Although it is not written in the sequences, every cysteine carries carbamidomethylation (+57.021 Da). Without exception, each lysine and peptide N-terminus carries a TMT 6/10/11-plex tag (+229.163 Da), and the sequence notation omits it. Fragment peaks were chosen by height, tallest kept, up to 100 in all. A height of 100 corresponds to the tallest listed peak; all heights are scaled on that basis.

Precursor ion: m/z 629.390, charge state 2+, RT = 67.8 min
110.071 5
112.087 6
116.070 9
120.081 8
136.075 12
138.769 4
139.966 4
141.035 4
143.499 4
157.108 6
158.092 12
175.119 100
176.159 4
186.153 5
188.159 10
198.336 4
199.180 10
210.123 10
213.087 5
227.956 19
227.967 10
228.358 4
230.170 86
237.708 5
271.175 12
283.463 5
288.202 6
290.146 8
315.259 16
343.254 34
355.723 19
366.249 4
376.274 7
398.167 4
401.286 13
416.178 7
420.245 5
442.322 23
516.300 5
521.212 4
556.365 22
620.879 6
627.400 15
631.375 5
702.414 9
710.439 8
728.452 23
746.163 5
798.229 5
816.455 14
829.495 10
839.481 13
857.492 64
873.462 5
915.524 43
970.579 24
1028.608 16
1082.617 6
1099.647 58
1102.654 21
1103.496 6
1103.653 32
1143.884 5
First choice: LVNATELIR
Estimated confidence: very high
Chemical formula: C53[13C]4H101N14[15N]O16
Cleavages seen: 8 of 8
Protein: Methionine--tRNA ligase, cytoplasmic (MetRS, A1ZBE9)
Order not fixed by the main ion series: none
Fragment matches:
ion	m/z
imm. R-NH3	112.087
y1-H2O	157.108
y1-NH3	158.092
y1	175.119
whole tag	230.170
y2-NH3	271.175
y2	288.202
a1	315.259
b1	343.254
y3	401.286
int(NATE)	416.178
b2	442.322
b3	556.365
p-NH3++	620.879
b4	627.400
y5	631.375
y6	702.414
b5-H2O	710.439
b5	728.452
y7	816.455
a6	829.495
b6-H2O	839.481
b6	857.492
y8	915.524
b7	970.579

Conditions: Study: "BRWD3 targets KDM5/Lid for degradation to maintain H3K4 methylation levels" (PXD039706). The sample analysed here came from Drosophila melanogaster. Proteins were proteolysed with trypsin. Instrument used: Orbitrap Fusion. Fragmentation used: HCD.